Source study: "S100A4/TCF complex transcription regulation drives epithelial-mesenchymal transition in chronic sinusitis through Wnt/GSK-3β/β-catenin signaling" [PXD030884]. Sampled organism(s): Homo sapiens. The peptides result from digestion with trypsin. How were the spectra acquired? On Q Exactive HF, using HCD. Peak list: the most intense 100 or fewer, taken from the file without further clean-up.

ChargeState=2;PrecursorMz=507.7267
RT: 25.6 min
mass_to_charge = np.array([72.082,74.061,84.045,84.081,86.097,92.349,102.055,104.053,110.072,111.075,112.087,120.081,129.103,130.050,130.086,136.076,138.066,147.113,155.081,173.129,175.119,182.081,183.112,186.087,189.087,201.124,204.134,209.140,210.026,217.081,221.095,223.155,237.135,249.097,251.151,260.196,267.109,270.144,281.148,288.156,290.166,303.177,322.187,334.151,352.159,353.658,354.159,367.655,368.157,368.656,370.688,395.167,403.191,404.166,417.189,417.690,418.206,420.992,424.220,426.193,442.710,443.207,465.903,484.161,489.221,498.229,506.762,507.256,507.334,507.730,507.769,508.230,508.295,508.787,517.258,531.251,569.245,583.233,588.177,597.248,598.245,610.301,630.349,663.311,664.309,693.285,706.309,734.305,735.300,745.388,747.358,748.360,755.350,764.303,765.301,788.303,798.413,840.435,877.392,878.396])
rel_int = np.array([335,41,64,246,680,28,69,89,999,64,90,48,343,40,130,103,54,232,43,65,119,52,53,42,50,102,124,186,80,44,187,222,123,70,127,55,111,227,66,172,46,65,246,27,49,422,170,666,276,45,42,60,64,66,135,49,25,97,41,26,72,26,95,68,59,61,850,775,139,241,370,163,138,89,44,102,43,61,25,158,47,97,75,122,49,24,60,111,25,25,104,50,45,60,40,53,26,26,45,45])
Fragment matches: 182.081 y1 +Y | 281.148 y2 +V | 418.206 y3 +H | 764.303 y6 +DC[+57.0215]A | 877.392 y7 +I | 251.151 b2 +HI | 597.248 b5 +DC[+57.0215]A | 734.305 b6 +H | 367.655 b6++ | 417.189 b7++ +V | 223.155 a2 | 706.309 a6 | 507.730 precursor++ | 484.161 internal DC[+57.0215]AH | 72.082 immonium V | 86.097 immonium L/I | 110.072 immonium H | 136.076 immonium Y | 111.075 immonium H isotope | 368.157 b6++ isotope | 368.656 b6++ 2nd isotope | 417.690 b7++ isotope | 508.230 precursor++ isotope | 765.301 y6 isotope | 878.396 y7 isotope
Likeliest peptide: HIDC[+57.0215]AHVY 90%
PTMs: carbamidomethylation on C4 | Elemental formula: C44H63N13O13S | Calculated mass: 1013.4389 Da | Error: -0.1 ppm | Cleavages seen: 5 of 7 | Protein match: Aldo-keto reductase family 1 member B1 (AKR1B1, P15121) | Organism: Homo sapiens | Cleavage: one end was not made by the enzyme | Order not fixed by the main ion series: D3-A5